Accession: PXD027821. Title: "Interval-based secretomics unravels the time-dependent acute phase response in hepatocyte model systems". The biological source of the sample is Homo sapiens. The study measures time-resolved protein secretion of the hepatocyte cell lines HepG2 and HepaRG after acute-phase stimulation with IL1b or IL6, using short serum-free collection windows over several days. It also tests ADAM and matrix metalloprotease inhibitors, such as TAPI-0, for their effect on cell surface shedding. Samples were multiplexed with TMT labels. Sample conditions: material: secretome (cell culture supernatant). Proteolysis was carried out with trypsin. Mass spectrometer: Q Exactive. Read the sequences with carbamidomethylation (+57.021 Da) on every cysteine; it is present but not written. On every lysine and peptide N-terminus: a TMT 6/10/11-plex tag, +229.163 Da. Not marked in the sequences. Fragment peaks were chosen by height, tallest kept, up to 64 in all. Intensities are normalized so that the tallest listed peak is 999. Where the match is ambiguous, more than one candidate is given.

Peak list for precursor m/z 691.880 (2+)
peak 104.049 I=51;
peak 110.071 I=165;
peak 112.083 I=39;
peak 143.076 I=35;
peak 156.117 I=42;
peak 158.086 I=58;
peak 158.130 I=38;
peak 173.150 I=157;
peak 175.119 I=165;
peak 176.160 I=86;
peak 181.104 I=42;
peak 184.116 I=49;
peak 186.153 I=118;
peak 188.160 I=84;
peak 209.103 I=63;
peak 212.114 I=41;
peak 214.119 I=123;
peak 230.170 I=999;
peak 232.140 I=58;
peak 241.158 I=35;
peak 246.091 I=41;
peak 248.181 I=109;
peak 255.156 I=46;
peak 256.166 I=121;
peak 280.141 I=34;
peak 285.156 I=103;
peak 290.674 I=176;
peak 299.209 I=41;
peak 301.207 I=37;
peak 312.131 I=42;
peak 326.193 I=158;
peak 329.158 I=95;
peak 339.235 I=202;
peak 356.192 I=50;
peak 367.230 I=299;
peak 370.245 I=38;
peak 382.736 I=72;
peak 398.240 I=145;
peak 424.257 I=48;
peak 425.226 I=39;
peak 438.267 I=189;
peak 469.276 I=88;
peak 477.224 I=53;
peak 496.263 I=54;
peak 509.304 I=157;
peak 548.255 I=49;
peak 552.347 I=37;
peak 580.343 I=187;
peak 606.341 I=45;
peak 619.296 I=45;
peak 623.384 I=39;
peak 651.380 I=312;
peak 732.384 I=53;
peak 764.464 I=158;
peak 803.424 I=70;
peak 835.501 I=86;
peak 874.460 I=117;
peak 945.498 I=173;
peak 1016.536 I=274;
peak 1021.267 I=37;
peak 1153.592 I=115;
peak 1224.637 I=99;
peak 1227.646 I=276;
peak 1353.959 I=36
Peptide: HAAAALAAMNGR, 0.99
Calculated mass: 1381.7451 Da
Explained intensity: 62%
Precursor neutral mass: 1381.745 Da
Residues whose order the peaks leave open: M9-N10
Ion assignments: 110.07: immonium H | 175.12: y1 | 214.12: internal-AAA | 230.17: whole tag | 232.14: y2 | 246.09: internal-MN | 256.17: internal-AAL | 285.16: internal-AAAA | 329.16: y3-NH3 | 339.24: a1 | 367.23: b1 | 382.74: b6++ | 438.27: b2 | 477.22: y4 | 509.30: b3 | 552.35: a4 | 580.34: b4 | 619.30: y6 | 623.38: a5 | 651.38: b5 | 732.38: y7 | 764.46: b6 | 803.42: y8 | 835.50: b7 | 874.46: y9 | 945.50: y10 | 1016.54: y11